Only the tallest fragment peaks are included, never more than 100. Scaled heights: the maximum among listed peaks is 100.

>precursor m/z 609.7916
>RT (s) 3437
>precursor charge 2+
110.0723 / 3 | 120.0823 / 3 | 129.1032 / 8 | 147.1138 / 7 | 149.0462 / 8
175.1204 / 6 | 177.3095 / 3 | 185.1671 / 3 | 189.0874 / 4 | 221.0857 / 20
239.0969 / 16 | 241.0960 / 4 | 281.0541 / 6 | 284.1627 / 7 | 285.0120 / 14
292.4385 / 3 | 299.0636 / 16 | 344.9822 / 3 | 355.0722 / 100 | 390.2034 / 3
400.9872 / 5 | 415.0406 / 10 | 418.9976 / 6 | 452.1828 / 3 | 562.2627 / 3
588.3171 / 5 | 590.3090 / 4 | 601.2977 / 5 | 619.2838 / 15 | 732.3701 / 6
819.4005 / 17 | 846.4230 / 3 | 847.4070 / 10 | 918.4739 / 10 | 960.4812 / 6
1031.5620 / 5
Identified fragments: [(175.1204, "y1"), (562.2627, "y6"), (619.2838, "y7"), (732.3701, "y8"), (960.4812, "y10"), (241.0960, "b3-H2O")]
Plausible peptides:
1. NGSLDLGGDSAGR (prob. 0.99)
Elemental formula: C47H79N17O21; Theoretical neutral mass: 1217.5636 Da; Share of listed intensity explained: 12%; Cleavages seen: 5 of 12; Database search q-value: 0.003; Protein match: Heterogeneous nuclear ribonucleoprotein U (HNRNPU, Q00839); Residues: 57-69; Species: Homo sapiens

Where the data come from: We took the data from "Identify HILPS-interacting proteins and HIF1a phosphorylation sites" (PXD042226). The biological material was derived from Homo sapiens. Sample details: material: RNA pull-down eluate; treatment: bait: biotinylated sense HILPS RNA. Proteolysis was carried out with trypsin. Instrument and fragmentation method: Q Exactive, HCD.